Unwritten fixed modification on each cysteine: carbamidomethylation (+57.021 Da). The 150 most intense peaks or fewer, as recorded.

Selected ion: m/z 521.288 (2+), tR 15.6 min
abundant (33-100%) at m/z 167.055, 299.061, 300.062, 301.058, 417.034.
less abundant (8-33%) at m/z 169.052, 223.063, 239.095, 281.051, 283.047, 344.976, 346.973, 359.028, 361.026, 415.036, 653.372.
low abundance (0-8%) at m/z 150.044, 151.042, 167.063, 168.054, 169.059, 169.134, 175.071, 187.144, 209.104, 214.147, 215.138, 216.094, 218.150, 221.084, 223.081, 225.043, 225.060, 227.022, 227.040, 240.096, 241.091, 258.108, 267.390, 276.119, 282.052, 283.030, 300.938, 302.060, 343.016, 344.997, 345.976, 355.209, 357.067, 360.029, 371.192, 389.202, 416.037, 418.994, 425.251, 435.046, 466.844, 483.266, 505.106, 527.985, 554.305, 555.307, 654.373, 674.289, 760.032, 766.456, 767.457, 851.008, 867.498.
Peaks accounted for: y(2) = 218.150, y(3) = 355.209, y(4) = 483.266, y(5) = 554.305, y(6) = 653.372, y(7) = 766.456, y(8) = 867.498, b(2) = 175.071, b(3) = 276.119, b(4) = 389.202, y(8)-H2O^2 = 425.251, b(3)-H2O = 258.108, b(4)-H2O = 371.192, y(5)+i = 555.307, y(6)+i = 654.373, y(7)+i = 767.457
Best hit: SSTIVAQHAK
Confidence in the match: very likely
Modified residues: none | Calculated mass: 1040.5615 Da | Explained intensity: 9% | Cleavages seen: 7 of 9 | Precursor neutral mass: 1040.561 Da | Cleavage: one end was not made by the enzyme | Order not shown by the fragments: A9-K10

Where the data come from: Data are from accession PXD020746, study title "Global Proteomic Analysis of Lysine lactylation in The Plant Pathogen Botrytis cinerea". Mycelia grown in YEPD, lysed in urea buffer, TCA/acetone precipitated, trypsin digested, high-pH reverse-phase fractionated, anti-lactyllysine immunoaffinity enriched; nanoLC C18 reversed-phase, Q Exactive Orbitrap data-dependent MS/MS. Conditions of this sample: organism: Botrytis cinerea; strain: B05.10; material: mycelium; genotype: wild type; medium: YEPD; extract: anti-lactyllysine enriched tryptic peptides. The protein sample was treated with trypsin for digestion. Tandem mass spectra were obtained on Q Exactive HF by means of HCD fragmentation.